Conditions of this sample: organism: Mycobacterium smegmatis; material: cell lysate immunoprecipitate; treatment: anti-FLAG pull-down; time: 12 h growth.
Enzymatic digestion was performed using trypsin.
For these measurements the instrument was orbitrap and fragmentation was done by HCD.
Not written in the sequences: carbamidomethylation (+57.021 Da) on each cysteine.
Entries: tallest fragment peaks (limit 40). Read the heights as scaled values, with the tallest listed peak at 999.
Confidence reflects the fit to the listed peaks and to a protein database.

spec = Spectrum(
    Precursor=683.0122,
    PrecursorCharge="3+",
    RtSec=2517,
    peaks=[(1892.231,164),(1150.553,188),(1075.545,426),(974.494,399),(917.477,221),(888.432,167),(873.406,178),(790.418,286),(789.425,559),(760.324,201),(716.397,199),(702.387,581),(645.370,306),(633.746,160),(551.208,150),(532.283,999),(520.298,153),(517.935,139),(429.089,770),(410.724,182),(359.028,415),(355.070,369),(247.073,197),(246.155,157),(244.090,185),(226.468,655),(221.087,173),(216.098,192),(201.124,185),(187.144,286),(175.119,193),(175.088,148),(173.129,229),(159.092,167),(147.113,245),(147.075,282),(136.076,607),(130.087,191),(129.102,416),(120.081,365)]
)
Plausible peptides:
1) MDINGASAIVTGGASGIGAASAR: confident
Calculated monoisotopic mass: 2046.0164 Da
Precursor error: -0.8 ppm
Backbone bonds with an ion: 12 of 22
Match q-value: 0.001
Observed mass: 2046.015 Da
Peaks accounted for: 175.12 [y1], 216.10 [int(GAS)], 246.16 [y2], 247.07 [b2], 532.28 [y6], 645.37 [y7], 702.39 [y8], 760.32 [b8], 789.43 [y9], 873.41 [b9], 917.48 [y11], 974.49 [y12], 1075.55 [y13]